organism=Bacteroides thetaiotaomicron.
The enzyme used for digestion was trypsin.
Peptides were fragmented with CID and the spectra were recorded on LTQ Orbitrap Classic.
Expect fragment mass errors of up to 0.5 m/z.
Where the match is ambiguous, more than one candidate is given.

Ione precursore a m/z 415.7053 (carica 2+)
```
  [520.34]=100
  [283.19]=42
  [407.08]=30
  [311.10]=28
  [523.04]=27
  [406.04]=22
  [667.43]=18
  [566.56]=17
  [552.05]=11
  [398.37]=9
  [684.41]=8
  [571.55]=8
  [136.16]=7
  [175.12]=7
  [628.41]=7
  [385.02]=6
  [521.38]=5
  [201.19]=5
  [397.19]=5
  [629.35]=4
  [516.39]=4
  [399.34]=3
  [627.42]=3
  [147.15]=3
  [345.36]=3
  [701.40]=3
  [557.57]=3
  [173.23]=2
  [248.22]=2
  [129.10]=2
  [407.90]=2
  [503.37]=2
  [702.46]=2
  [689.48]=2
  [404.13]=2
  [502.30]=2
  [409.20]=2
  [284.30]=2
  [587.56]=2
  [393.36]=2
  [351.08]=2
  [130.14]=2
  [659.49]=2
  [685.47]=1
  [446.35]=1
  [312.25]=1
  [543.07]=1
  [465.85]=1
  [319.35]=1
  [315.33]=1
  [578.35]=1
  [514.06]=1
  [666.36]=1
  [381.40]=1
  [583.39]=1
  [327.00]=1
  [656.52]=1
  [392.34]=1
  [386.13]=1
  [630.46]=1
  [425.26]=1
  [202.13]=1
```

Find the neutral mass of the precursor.
From (m/z − 1.00728) × 2 we get 829.396 Da.

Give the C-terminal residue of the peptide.
Lysine, i.e. K.

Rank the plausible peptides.
YFNSATK (prob. 0.99)

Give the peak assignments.
- 129.10: y_1-H2O
- 147.15: y_1
- 248.22: y_2
- 283.19: a_2
- 311.10: b_2
- 397.19: a_3
- 407.08: parent-H2O++
- 503.37: y_5-NH3
- 520.34: y_5
- 521.38: y_5 M+1
- 667.43: y_6
- 684.41: b_6
- 685.47: b_6 M+1

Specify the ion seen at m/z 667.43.
That's y_6 at m/z 667.43, in other words the last 6 residues (FNSATK), charge 1+.

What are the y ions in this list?
y1, y2, y5 and y6.